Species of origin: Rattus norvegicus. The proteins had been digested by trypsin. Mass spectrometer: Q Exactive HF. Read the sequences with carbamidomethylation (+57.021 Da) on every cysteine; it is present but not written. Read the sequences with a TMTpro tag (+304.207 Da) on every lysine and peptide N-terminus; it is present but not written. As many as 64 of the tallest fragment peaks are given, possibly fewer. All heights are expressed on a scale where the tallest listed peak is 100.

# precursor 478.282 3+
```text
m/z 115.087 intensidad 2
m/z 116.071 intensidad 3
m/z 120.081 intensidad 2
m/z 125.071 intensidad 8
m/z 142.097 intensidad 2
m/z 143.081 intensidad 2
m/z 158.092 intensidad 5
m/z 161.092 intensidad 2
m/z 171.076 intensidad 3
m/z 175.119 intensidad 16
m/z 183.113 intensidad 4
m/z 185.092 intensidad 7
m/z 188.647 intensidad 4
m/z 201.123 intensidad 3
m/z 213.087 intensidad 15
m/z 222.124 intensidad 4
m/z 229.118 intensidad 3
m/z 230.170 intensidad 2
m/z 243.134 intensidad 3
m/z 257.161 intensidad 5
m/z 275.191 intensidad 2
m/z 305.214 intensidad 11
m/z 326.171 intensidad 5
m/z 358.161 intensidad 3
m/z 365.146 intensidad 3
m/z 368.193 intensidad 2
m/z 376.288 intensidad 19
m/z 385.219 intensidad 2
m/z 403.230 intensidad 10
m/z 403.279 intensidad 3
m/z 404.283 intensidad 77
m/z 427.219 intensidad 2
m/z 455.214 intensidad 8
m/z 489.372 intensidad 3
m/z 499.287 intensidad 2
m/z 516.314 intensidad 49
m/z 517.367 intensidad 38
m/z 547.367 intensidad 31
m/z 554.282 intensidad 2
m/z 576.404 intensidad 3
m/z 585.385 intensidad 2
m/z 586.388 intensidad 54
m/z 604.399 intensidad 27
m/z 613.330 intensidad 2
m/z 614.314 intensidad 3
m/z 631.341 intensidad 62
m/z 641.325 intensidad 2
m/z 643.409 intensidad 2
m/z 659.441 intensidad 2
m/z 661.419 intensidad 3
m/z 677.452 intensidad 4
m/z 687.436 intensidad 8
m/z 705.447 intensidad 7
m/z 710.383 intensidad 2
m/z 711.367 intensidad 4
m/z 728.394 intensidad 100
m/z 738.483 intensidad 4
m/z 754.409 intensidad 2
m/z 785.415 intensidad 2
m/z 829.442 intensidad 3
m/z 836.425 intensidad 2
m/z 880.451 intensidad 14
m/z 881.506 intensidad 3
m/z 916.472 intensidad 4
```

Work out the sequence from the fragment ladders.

The precursor sits at m/z 478.282 with charge 3+, so the neutral mass is 1431.824 Da.

Here is the y series, read from the C-terminus and starting from water plus a proton (19.018):
y1 175.119: +156.101 = R
y3 403.230: +228.111 = a gap that fits D + L/I, or E + V, or M + P (order open)
y4 516.314: +113.084 = L/I
y5 631.341: +115.027 = D
y6 728.394: +97.053 = P
y7 829.442: +101.048 = T
y8 916.472: +87.030 = S
Step from the final y ion to the whole peptide (MH+): 516.36 = a gap that fits L/I + V, after taking off the terminal +304.21 (order open)

b ladder, starting at 1.007 for a proton, read from the N-terminus:
b1 404.283: +403.276 = V with the terminal +304.21
b2 517.367: +113.084 = L/I
b3 604.399: +87.032 = S
b4 705.447: +101.048 = T

What the steps support is VLSTPDL(228.111 Da)R; they leave the rest open. Read L as L or I.

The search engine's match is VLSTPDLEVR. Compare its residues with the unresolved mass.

Gap 228.111 -> EV (228.111)
Calculated mass 1431.826 Da; observed 1431.824 Da.

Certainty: confident
Ion assignments: y6 (728.39), b1 (404.28), y5 (631.34), b3-H2O (586.39), y4 (516.31), b2 (517.37), b3 (604.40), a1 (376.29), y1 (175.12), internal-PD (213.09), cleaved tag (305.21), y3 (403.23), b4-H2O (687.44), internal-PDLE (455.21), internal-PD-CO (185.09), b4 (705.45), y2-NH3 (257.16), internal-PDL (326.17), y1-NH3 (158.09), a4 (677.45), y6-NH3 (711.37), y8 (916.47), internal-LS-H2O (183.11), a3 (576.40), internal-LS (201.12), y7 (829.44), y5-NH3 (614.31), internal-DLE (358.16), internal-DL (229.12), a2 (489.37), internal-LE (243.13), y6-H2O (710.38), y5-H2O (613.33), y4-NH3 (499.29), internal-PDLEV (554.28), y3-H2O (385.22), internal-TPDL (427.22)